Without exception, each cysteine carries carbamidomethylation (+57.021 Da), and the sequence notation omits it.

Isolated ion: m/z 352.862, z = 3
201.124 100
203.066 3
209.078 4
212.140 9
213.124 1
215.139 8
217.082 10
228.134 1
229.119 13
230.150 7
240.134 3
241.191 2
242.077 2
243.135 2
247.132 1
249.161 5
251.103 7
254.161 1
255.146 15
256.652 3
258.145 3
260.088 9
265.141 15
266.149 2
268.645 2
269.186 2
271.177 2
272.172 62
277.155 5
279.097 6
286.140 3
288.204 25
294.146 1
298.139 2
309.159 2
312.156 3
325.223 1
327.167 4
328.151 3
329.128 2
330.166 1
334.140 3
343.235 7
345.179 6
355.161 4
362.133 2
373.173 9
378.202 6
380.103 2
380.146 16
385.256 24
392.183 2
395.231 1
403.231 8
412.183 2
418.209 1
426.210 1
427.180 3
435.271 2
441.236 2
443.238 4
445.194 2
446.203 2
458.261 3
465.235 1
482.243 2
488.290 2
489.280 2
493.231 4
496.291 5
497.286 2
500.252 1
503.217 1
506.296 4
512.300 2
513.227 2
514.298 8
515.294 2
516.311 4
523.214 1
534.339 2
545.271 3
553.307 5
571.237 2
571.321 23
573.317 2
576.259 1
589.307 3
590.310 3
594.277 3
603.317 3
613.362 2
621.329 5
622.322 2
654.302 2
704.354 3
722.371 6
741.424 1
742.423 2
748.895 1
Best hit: LSN(deam)GLGEIPR
Estimated confidence: 98%
Mods: deamidation on N3
Chemical formula: C45H77N13O16
Matched intensity: 50%
Cleavages seen: 7 of 9
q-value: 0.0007
Species: Galleria mellonella
Ion assignments: b2 201.124; int. SN(deam) 203.066; int. EI-CO 215.139; int. GLG 228.134; int. SN(deam)G-H2O 242.077; int. EI 243.135; y2-H2O 254.161; y2-NH3 255.146; int. SN(deam)G 260.088; y2 272.172; int. N(deam)GL 286.140; b3-H2O 298.139; a4 345.179; b4-H2O 355.161; b4 373.173; y3 385.256; y4-H2O 496.291; y4 514.298; y5-H2O 553.307; y5 571.321; y7 741.424

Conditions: Sample: Galleria mellonella. The sample: material: saliva; time: larva; medium: beeswax. Proteins were digested with trypsin. The instrument in this experiment was Q Exactive HF.